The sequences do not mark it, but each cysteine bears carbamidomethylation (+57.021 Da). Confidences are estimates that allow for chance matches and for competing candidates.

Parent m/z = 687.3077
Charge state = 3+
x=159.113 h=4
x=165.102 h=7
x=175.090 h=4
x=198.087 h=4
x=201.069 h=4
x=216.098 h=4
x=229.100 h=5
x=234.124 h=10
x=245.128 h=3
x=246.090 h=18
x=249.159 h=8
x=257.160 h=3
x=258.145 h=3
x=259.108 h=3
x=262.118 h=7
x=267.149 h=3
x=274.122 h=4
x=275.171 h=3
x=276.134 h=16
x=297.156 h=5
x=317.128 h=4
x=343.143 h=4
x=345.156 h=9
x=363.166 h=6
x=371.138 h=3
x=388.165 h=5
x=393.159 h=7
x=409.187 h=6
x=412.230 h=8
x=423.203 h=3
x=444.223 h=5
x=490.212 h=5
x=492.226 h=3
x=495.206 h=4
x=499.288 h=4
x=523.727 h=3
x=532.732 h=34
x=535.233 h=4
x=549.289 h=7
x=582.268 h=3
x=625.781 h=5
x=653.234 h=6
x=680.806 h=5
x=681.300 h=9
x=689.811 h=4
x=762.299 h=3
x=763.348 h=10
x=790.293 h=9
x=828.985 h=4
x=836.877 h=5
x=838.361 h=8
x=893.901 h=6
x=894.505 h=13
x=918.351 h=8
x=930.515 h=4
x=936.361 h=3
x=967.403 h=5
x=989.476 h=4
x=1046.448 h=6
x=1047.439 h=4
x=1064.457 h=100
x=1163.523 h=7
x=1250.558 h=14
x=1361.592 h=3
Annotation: y(2) at 275.171; y(3) at 412.230; y(4) at 549.289; y(6) at 838.361; y(7) at 967.403; y(8) at 1064.457; y(8)++ at 532.732; y(9) at 1163.523; y(9)++ at 582.268; y(10) at 1250.558; y(10)++ at 625.781; y(11)++ at 689.811; y(12)++ at 763.348; y(13)++ at 836.877; y(14)++ at 893.901; b(3) at 274.122; b(4) at 388.165; b(5) at 535.233; y(2)-H2O at 257.160; y(2)-NH3 at 258.145; y(8)-H2O at 1046.448; y(8)-NH3 at 1047.439; y(8)-H2O++ at 523.727; y(11)-NH3 at 1361.592; y(11)-H2O++ at 680.806; b(4)-NH3 at 371.138; precursor-H2O+++ at 681.300; internal QS-H2O at 198.087; internal QS at 216.098; internal NF-CO at 234.124; internal MN at 246.090; internal NF at 262.118; internal FQ at 276.134; internal AMN at 317.128; internal FQS-H2O at 345.156; internal FQS at 363.166; internal MNF at 393.159; internal NFF at 409.187; internal FFQ at 423.203; internal PECEH at 653.234; internal PECEHH at 790.293
Possible sequences:
  AAMNFFQSVPECEHHQK: 99%
Molecular formula: C89H130N26O27S2
Monoisotopic mass: 2058.9040 Da
Precursor error: -1.3 ppm
Explained intensity: 77%
Bond coverage: 12 of 16
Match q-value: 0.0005
From protein: Serine-protein kinase ATM (ATM, Q13315)
Position in protein: 622-638
Precursor neutral mass: 2058.901 Da

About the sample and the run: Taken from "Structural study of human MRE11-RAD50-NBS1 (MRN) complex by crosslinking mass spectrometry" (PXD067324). The sample under study is from Homo sapiens. Experimental condition: material: purified recombinant MRN complex with ATM and DNA; strain: Expi293F (expression host); treatment: BS3 crosslinking with 80 bp dsDNA, ATP and ATM; extract: in-gel trypsin digest. The protease here was trypsin. Spectra were acquired on Orbitrap Exploris 480. Processing: isotope clusters collapsed and converted to charge 1; other peaks left as measured.